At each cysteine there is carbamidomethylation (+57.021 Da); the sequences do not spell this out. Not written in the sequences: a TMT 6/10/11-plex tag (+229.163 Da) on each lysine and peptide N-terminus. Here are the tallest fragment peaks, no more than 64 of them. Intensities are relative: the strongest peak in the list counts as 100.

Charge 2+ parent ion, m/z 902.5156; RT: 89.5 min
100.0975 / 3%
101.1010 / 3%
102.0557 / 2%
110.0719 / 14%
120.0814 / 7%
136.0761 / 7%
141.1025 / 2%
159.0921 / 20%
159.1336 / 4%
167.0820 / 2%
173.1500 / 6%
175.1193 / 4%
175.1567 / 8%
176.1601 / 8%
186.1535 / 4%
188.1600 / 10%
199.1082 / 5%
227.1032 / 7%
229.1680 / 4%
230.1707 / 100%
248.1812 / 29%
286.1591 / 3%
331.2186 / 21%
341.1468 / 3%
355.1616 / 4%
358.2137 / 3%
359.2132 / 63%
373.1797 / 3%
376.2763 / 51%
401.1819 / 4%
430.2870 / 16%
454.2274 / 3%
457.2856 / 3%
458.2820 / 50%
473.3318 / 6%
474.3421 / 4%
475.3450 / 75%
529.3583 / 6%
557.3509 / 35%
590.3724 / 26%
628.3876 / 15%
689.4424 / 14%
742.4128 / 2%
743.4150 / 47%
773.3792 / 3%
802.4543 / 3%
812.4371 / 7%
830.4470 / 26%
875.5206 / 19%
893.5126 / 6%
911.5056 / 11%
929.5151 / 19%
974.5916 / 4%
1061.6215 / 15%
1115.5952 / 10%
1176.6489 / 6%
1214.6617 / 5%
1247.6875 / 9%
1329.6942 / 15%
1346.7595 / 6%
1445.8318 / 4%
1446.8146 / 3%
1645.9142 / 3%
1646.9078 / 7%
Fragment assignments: [(102.0557, "imm. E"), (159.0921, "imm. W"), (230.1707, "whole tag"), (331.2186, "a1"), (359.2132, "b1"), (376.2763, "y1"), (401.1819, "int(WVD)"), (430.2870, "a2"), (458.2820, "b2"), (475.3450, "y2"), (529.3583, "a3"), (557.3509, "b3"), (590.3724, "y3"), (628.3876, "b4"), (689.4424, "y4"), (743.4150, "b5"), (802.4543, "a6"), (812.4371, "b6-H2O"), (830.4470, "b6"), (875.5206, "y5"), (893.5126, "prec-H2O²⁺"), (911.5056, "b7-H2O"), (929.5151, "b7"), (974.5916, "y6"), (1061.6215, "y7"), (1115.5952, "b8"), (1176.6489, "y8"), (1214.6617, "b9"), (1247.6875, "y9"), (1329.6942, "b10"), (1346.7595, "y10"), (1445.8318, "y11")]
Peptide call: EVVADSVWVDVK
Assignment confidence: 99%
Modified residues: only the fixed ones
Chemical formula: C77[13C]8H136N16[15N]2O24
Monoisotopic mass: 1803.0184 Da
Mass error: -1.0 ppm
Backbone bonds with an ion: 11 of 11
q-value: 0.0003
Measured neutral mass: 1803.017 Da

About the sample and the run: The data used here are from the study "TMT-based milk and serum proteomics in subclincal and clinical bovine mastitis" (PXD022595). Origin (species): Bos taurus. Conditions of this sample: material: serum. Digestion: trypsin. Measurements were performed with Q Exactive as the instrument.